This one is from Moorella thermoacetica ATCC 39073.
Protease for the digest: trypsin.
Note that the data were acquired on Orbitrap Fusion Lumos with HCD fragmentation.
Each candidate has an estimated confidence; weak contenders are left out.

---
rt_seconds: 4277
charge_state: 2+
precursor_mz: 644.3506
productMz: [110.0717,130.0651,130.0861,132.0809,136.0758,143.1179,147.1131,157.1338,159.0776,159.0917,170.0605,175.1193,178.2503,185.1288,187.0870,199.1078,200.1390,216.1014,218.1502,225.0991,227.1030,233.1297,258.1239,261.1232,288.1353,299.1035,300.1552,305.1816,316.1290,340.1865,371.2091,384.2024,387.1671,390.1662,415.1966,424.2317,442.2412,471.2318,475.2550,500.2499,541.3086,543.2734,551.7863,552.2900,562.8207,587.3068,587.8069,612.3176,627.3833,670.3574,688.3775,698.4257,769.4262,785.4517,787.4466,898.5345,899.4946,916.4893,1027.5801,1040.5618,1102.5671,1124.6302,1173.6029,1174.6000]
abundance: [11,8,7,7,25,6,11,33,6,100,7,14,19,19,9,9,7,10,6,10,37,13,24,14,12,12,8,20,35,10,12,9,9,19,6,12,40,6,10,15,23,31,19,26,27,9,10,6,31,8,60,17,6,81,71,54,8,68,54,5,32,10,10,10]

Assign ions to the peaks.
136.0758 [immonium Y], 175.1193 [y1], 233.1297 [a2], 261.1232 [b2], 340.1865 [PEI internal], 390.1662 [b3], 562.8207 [y10++], 627.3833 [y5], 698.4257 [y6], 785.4517 [y7], 898.5345 [y8], 1027.5801 [y9], 1124.6302 [y10]

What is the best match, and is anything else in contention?
YPEISAPILER (99%)
Probable second peptide in the scan: LAWEVFVHSAK, charge 2, m/z 643.85; its peaks: 147.1131 [y1], 185.1288 [b2], 218.1502 [y2], 305.1816 [y3], 371.2091 [b3], 442.2412 [y4], 500.2499 [b4], 541.3086 [y5], 688.3775 [y6], 787.4466 [y7], 916.4893 [y8], 1102.5671 [y9], 1173.6029 [y10]